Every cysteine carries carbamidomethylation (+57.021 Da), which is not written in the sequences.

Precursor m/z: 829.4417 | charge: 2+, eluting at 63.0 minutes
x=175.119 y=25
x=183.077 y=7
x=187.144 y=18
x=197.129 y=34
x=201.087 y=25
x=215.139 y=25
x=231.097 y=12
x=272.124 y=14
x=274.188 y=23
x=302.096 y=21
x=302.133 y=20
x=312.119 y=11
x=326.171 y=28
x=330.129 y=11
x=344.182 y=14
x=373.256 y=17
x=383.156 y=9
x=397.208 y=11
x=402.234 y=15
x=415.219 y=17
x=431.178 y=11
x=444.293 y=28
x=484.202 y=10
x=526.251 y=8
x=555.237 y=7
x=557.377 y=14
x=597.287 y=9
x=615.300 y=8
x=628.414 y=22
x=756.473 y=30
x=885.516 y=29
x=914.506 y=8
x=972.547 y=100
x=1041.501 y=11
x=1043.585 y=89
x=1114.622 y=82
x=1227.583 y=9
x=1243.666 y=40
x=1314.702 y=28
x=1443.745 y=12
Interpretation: LTEAEAASEQALAVVR (0.99)
Molecular formula: C70H120N20O26 | Calculated monoisotopic mass: 1656.8683 Da | Intensity explained: 90% | Cleavages seen: 14 of 15 | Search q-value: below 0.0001 | Species: Myxococcus xanthus
Assigned peaks:
x=175.119 y=25 [y1]
x=183.077 y=7 [int(EA-H2O)]
x=187.144 y=18 [a2]
x=197.129 y=34 [b2-H2O]
x=201.087 y=25 [int(EA)]
x=215.139 y=25 [b2]
x=231.097 y=12 [int(TE)]
x=272.124 y=14 [int(AEA)]
x=274.188 y=23 [y2]
x=302.096 y=21 [n/a]
x=302.133 y=20 [int(TEA)]
x=312.119 y=11 [int(EAE-H2O)]
x=326.171 y=28 [b3-H2O]
x=330.129 y=11 [int(EAE)]
x=344.182 y=14 [b3]
x=373.256 y=17 [y3]
x=383.156 y=9 [n/a]
x=397.208 y=11 [b4-H2O]
x=402.234 y=15 [n/a]
x=415.219 y=17 [b4]
x=431.178 y=11 [int(TEAE)]
x=444.293 y=28 [y4]
x=484.202 y=10 [n/a]
x=526.251 y=8 [b5-H2O]
x=555.237 y=7 [n/a]
x=557.377 y=14 [y5]
x=597.287 y=9 [b6-H2O]
x=615.300 y=8 [b6]
x=628.414 y=22 [y6]
x=756.473 y=30 [y7]
x=885.516 y=29 [y8]
x=914.506 y=8 [n/a]
x=972.547 y=100 [y9]
x=1041.501 y=11 [n/a]
x=1043.585 y=89 [y10]
x=1114.622 y=82 [y11]
x=1227.583 y=9 [n/a]
x=1243.666 y=40 [y12]
x=1314.702 y=28 [y13]
x=1443.745 y=12 [y14]

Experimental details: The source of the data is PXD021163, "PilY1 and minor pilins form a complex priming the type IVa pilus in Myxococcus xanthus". Sample origin: Myxococcus xanthus DK 1622. Sample conditions: strain: DK1622 derivative. Protease: trypsin. Recorded on Q Exactive.